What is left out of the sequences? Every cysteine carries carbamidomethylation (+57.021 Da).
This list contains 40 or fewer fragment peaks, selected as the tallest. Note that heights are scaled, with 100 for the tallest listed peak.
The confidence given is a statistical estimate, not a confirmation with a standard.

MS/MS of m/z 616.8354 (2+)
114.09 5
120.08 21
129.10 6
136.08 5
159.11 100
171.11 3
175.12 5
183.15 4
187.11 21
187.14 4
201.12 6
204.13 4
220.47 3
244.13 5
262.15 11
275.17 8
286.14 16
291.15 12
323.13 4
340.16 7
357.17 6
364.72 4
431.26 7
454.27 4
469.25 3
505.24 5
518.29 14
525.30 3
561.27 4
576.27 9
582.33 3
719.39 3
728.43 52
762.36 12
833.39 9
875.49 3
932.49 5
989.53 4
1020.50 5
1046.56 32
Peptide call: SVGGGFPISGVAGK (prob. 99%)
Modified residues: none; Precursor error: +0.1 ppm; Bond coverage: 8 of 13; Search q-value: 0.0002; Precursor neutral mass: 1231.656 Da
What each peak is: 120.08 [imm. F], 129.10 [y1-H2O], 159.11 [a2], 171.11 [int. VA], 187.11 [b2], 201.12 [int. IS], 204.13 [y2], 244.13 [b3], 275.17 [y3], 340.16 [b5-H2O], 364.72 [y8^2], 431.26 [y5], 454.27 [int. PISGV], 505.24 [b6], 518.29 [y6], 525.30 [int. PISGVA], 728.43 [y8], 875.49 [y9], 989.53 [y11], 1046.56 [y12]

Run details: The digest was prepared with trypsin. Mass spectrometer used: Orbitrap Fusion. Where isotope peaks gave a fragment's charge, it was converted to its singly charged m/z.